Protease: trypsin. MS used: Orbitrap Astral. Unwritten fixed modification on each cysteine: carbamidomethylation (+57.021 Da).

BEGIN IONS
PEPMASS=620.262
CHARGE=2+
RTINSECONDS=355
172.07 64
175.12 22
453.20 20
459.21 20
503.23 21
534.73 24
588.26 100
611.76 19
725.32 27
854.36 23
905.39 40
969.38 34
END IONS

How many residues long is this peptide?
Its length is 10 residues.

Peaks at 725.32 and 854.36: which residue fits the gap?
Gap of 129.04 observed, consistent with residue mass 129.04 for glutamate (E).

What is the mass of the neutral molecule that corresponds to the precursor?
1238.509 Da, from (m/z − 1.00728) × 2.

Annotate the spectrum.
* 175.12 = y1 +R
* 459.21 = y3 +M(+15.99)H
* 588.26 = y4 +E
* 725.32 = y5 +H
* 854.36 = y6 +E
* 969.38 = y7 +D
* 534.73 = y8^2+ +V
* 172.07 = b2 +GN
* 905.39 = y7-64
* 611.76 = p-17^2+

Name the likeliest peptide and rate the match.
GNVDEHEM(+15.99)HR (confidence 98%)

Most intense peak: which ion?
The ion at m/z 588.26 is y4, corresponding to the last 4 residues (EMHR), charge 1+.

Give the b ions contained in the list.
b2.